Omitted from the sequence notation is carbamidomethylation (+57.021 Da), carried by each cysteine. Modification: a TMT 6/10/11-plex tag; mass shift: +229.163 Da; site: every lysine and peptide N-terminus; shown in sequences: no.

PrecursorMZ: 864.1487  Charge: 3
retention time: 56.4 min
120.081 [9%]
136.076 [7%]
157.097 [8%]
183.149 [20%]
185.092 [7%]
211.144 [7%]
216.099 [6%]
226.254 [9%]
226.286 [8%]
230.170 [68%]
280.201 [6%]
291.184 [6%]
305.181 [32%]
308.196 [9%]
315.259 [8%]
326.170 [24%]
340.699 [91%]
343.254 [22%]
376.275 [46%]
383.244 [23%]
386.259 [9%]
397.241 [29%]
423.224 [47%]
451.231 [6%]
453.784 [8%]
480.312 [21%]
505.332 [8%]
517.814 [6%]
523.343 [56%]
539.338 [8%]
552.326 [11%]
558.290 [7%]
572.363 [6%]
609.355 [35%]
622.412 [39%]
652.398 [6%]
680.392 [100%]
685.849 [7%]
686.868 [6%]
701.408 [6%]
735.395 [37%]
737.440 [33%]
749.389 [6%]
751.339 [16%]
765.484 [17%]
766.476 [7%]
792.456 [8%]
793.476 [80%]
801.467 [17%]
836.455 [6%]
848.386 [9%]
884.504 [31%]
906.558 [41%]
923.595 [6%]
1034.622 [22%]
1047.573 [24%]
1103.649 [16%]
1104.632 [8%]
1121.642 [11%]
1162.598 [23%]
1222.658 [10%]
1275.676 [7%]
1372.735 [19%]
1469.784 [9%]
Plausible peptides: {"IHEAIIQSPPIDYFDVFK": "confident, 99%"}
Mods: only the fixed ones
Formula: C118[13C]8H190N24[15N]2O32
Theoretical neutral mass: 2589.4249 Da
Precursor error: -0.2 ppm
Bond coverage: 17 of 17
Protein match: Damage-control phosphatase ARMT1 (ARMT1, Q9H993)
Species: Homo sapiens
Neutral mass: 2589.424 Da
Stretches of unproven order: none
Fragment assignments: {"680.392": "b4", "340.699": "b4 2+", "793.476": "b5", "230.170": "cleaved tag", "523.343": "y2", "423.224": "int. PPID", "376.275": "y1", "906.558": "b6", "622.412": "y3", "735.395": "y10 2+", "609.355": "b3", "737.440": "y4", "305.181": "b3 2+", "884.504": "y5", "397.241": "b5 2+", "1047.573": "y6", "326.170": "int. PID", "1162.598": "y7", "343.254": "b1", "1034.622": "b7", "480.312": "b2", "183.149": "int. PI-CO", "1372.735": "y9", "765.484": "a5", "1103.649": "b8-H2O", "552.326": "b8-H2O 2+", "1121.642": "b8", "1469.784": "y10", "308.196": "int. PPI", "120.081": "Imm-F", "453.784": "b6 2+", "505.332": "y2-H2O", "157.097": "int. SP-CO", "315.259": "a1", "1104.632": "b8-NH3", "136.076": "Imm-Y", "185.092": "int. SP", "211.144": "int. PI", "1275.676": "y8", "652.398": "a4", "451.231": "int. HEAI", "517.814": "b7 2+", "686.868": "y9 2+", "216.099": "int. QS"}

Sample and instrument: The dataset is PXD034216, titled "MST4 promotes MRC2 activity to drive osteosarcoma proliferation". The sample comes from Homo sapiens. The sample: strain: SaOS-2; material: osteosarcoma cells; tmt mix: MST4 overexpression and empty vector control, three replicates each. Protease used: trypsin. Fragmentation: HCD; instrument: Orbitrap Fusion.